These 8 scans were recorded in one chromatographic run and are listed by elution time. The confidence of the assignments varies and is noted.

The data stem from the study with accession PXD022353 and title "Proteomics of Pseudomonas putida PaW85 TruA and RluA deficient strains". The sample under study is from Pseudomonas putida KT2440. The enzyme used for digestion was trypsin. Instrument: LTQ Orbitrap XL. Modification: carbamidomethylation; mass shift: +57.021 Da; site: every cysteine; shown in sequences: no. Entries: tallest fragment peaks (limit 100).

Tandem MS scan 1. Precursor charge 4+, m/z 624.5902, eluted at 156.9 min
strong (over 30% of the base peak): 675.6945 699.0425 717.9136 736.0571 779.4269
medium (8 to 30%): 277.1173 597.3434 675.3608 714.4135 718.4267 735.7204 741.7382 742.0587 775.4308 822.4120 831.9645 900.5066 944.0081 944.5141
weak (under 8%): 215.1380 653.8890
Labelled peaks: 699.0425 is y18+++, 675.6945 is y17+++ M+1, 779.4269 is y20+++, 717.9136 is y12++, 944.5141 is y16++ M+1, 775.4308 is y13++, 831.9645 is y14++, 597.3434 is y10++, 675.3608 is y17+++, 944.0081 is y16++, 741.7382 is y19+++, 900.5066 is y15++, 653.8890 is y11++, 215.1380 is internal-LT
Proposed peptide: SAIQAHSHLDQLFFRPGTVLTR isolated at M+1
Reliability: near certain, 99%

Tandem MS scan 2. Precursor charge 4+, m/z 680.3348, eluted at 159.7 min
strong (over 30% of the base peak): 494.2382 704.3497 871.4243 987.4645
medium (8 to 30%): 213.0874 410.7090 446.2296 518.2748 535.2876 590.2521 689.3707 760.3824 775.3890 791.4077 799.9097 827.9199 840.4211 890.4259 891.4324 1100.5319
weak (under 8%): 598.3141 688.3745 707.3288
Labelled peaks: 494.2382 is y8++, 987.4645 is y8, 704.3497 is y5, 791.4077 is b16-NH3++, 518.2748 is y4, 775.3890 is y6, 891.4324 is y7 M+1, 213.0874 is internal-PD, 890.4259 is y7, 799.9097 is b16++, 1100.5319 is y20-NH3++
Proposed peptide: ALEDAARKEGTVNSVGMPDAWANWK isolated at M+2
Reliability: very likely, 85%

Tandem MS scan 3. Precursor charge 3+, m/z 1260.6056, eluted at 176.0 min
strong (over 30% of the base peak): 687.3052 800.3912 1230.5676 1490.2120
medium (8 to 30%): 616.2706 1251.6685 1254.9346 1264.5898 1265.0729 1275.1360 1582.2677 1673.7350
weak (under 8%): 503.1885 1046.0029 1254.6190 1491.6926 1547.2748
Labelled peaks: 800.3912 is b7, 1490.2120 is y26++, 1230.5676 is y10, 687.3052 is b6, 616.2706 is b5, 1582.2677 is y28++, 1251.6685 is b11, 1264.5898 is y22++, 1673.7350 is y14, 1275.1360 is b23++, 1254.6190 is precursor-NH3+++, 503.1885 is b4
Proposed peptide: YSDHIALPIQLPKEQAATEGEEQPAEEWETVNR isolated at M+1
Reliability: long shot, 30%
Other contenders: YSDHIALPIQLPKEQ[Deamidated]AATEGEEQPAEEWETVNR, long shot, 10%

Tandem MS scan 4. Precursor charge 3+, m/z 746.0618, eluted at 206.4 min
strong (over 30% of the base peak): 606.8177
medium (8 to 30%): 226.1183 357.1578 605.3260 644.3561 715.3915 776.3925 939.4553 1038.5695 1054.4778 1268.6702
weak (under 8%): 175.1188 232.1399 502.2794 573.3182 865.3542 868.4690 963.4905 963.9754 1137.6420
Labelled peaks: 715.3915 is y7, 644.3561 is y6, 502.2794 is y4, 175.1188 is y1, 573.3182 is y5
Proposed peptide: QGGIWVHAVSVGESIAAAPMVR isolated at M+1
Reliability: toss-up, 60%

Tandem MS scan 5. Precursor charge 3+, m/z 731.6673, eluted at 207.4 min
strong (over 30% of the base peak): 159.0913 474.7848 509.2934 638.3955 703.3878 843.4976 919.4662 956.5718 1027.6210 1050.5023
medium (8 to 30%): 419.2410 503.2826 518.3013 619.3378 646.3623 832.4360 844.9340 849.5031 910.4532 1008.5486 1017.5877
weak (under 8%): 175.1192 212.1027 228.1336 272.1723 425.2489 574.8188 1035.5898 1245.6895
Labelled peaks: 703.3878 is y7, 919.4662 is y9, 159.0913 is imm. W, 419.2410 is y3, 646.3623 is y6, 832.4360 is y8, 228.1336 is internal-GGI, 272.1723 is y2, 175.1192 is y1
Proposed peptide: SAWSDYDTSIM[Oxidation]SEGGGIFPR isolated at M+1
Reliability: very likely, 85%
Other contenders: SAW[Oxidation]SDYDTSIMSEGGGIFPR isolated at M+1, long shot, 5%
These differ only in where the modification sits.

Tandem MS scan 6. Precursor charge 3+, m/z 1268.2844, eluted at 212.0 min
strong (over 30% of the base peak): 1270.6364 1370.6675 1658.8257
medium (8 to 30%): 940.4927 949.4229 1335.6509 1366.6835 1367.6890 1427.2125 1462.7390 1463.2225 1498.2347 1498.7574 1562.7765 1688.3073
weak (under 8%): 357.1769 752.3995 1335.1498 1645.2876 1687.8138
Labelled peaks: 1658.8257 is y15, 1270.6364 is y23++, 1370.6675 is y25++, 1498.2347 is y28++, 1335.6509 is y24++ M+1, 1427.2125 is y26++, 1462.7390 is y27++, 1688.3073 is y31++ M+1, 1562.7765 is y29++, 949.4229 is b9, 1335.1498 is y24++, 1687.8138 is y31++, 357.1769 is b3
Proposed peptide: IDQASYEAALAEPLNASYHVPTPEVNAPYIAEMAR isolated at M+1
Reliability: very likely, 90%

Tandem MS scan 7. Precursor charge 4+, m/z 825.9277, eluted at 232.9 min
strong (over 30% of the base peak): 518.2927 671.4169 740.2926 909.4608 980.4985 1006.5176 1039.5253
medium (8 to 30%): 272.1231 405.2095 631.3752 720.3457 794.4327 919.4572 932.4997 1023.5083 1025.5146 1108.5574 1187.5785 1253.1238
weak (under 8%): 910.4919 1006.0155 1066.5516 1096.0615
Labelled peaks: 1039.5253 is b17++, 980.4985 is y8, 518.2927 is y4, 909.4608 is y7, 631.3752 is y5, 1108.5574 is y9, 794.4327 is y6, 405.2095 is y3, 1253.1238 is b21++, 1066.5516 is y26+++, 1096.0615 is b18++
Proposed peptide: TEEYPKQALIERFELTEIQADYILETR isolated at M+2
Reliability: very likely, 90%

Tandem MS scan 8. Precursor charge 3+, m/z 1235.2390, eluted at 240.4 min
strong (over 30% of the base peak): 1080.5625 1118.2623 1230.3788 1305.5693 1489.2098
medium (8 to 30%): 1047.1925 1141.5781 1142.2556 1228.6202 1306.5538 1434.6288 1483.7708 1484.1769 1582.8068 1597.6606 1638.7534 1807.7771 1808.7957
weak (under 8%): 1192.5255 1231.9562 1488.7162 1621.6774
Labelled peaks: 1305.5693 is y12, 1808.7957 is y16 M+1, 1597.6606 is y14, 1434.6288 is y13, 1484.1769 is b30++, 1807.7771 is y16
Proposed peptide: GQLEGGIAMGIGHALTEEMPLYEGGPGEGDWNFNR isolated at M+1
Reliability: toss-up, 60%